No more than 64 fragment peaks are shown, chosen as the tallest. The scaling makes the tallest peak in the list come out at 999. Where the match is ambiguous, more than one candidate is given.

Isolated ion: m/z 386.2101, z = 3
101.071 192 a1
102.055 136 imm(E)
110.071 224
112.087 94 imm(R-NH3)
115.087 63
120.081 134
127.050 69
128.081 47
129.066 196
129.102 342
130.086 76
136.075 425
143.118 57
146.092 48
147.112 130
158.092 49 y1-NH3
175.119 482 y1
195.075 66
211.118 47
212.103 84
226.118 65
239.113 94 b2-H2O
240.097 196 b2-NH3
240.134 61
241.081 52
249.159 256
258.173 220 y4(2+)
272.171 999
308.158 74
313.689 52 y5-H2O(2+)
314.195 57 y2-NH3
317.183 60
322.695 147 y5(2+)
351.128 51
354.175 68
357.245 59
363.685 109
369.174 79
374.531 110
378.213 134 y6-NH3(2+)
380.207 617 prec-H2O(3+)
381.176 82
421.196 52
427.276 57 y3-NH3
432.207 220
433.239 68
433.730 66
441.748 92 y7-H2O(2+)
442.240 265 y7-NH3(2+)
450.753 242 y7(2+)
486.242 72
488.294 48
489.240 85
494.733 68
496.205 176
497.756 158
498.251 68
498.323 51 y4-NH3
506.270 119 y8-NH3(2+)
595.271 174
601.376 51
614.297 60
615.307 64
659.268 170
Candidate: QQQQEALRR (confidence 0.99)
PTMs: none; Monoisotopic mass: 1155.6109 Da; Precursor error: -2.1 ppm; Intensity explained: 37%; From protein: GRB10-interacting GYF protein 2 (GIGYF2, Q6Y7W6); Location: 900-908; Organism: Homo sapiens; Measured neutral mass: 1155.608 Da

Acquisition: The sample is from Homo sapiens. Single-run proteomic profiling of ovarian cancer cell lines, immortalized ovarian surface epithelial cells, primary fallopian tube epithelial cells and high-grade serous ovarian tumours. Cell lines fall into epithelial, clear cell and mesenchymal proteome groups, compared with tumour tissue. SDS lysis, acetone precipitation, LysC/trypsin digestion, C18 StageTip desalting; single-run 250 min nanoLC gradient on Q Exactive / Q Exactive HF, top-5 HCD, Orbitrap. Recorded for this sample: material: cell line; strain: TYKNUCP. The protein sample was treated with trypsin for digestion. Fragmentation technique: HCD.